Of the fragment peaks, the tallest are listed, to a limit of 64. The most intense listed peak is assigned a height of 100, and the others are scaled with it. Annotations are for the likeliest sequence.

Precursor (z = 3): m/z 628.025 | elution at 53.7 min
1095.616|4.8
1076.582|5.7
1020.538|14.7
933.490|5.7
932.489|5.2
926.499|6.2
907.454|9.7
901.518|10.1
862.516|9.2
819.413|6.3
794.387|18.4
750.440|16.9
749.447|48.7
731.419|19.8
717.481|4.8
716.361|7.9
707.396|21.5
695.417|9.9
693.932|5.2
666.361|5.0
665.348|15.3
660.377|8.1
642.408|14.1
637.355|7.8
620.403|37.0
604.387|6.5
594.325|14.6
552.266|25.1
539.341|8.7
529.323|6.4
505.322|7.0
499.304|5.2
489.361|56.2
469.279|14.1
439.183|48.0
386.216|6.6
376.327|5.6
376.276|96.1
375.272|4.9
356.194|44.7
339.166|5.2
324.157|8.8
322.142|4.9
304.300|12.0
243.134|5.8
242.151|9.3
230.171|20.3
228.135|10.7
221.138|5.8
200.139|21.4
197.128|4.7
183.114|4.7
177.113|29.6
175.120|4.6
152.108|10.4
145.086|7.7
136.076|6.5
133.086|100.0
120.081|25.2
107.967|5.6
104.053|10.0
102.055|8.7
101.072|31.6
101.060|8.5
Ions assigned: [(101.072, "imm(Q)"), (102.055, "imm(E)"), (104.053, "imm(M)"), (200.139, "a2+"), (228.135, "b2+"), (230.171, "whole tag"), (242.151, "LQ internal"), (243.134, "IE internal"), (324.157, "PPE internal"), (339.166, "b3-NH3+"), (356.194, "b3+"), (376.276, "y1+"), (439.183, "PPED internal"), (469.279, "b4+"), (489.361, "y2+"), (552.266, "PPEDL internal"), (620.403, "y3+"), (665.348, "PPEDLI internal"), (707.396, "y10++"), (749.447, "y4+"), (907.454, "b8+"), (1020.538, "b9+")]
What it could be:
1. NLQIPPEDLIEMLK[TMT6plex] (confident)
Chemical formula: C82[13C]4H145N18[15N]O25S; Theoretical neutral mass: 1881.0484 Da; Intensity explained: 55%; Bonds covered: 9 of 13; Organism: Rattus norvegicus; Order taken from the database: N1-L2, P5-D8

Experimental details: Species: Rattus norvegicus. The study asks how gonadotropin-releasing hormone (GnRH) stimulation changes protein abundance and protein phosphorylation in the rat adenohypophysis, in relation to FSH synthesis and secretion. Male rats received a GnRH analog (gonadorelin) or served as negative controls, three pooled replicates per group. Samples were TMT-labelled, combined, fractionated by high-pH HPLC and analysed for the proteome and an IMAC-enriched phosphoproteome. Digestion protease: trypsin. MS2 spectra: HCD, acquired on Q Exactive HF.